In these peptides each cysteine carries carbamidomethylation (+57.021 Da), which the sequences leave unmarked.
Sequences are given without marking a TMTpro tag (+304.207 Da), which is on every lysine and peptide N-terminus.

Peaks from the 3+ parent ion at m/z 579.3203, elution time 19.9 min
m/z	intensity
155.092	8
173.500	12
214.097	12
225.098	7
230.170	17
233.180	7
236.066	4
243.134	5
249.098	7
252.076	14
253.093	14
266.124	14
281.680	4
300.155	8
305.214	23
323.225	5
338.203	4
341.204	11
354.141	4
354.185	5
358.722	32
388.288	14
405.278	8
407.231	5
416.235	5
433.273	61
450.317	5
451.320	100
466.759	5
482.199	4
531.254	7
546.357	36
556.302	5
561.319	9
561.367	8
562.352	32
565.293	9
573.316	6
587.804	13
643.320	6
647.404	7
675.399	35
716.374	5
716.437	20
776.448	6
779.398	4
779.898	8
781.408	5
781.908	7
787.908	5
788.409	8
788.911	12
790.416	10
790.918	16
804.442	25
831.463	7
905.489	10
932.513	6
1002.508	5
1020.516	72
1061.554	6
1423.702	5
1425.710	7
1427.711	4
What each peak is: 451.320 [y1+], 831.463 [y4+], 416.235 [y4++], 932.513 [y5+], 466.759 [y5++], 1061.554 [y6+], 433.273 [b1+], 546.357 [b2+], 675.399 [b3+], 804.442 [b4+], 905.489 [b5+], 643.320 [b8++], 407.231 [y4-H2O++], 405.278 [a1+], 647.404 [a3+], 776.448 [a4+], 573.316 [precursor-H2O+++], 482.199 [internal TQHD], 305.214 [cleaved tag]
Putative peptide: QLEETQHDK
Posterior probability: 99%
Elemental formula: C62[13C]14H124N16[15N]4O25 | Monoisotopic mass: 1734.9398 Da | Intensity explained: 42% | Bond coverage: 6 of 8 | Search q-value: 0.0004 | Residues the ladder does not order: Q6-D8

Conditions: The specimen is from Rattus norvegicus. Sample details: material: whole brain. The peptides come from proteins digested with trypsin. Instrument = Orbitrap Fusion; fragmentation = HCD.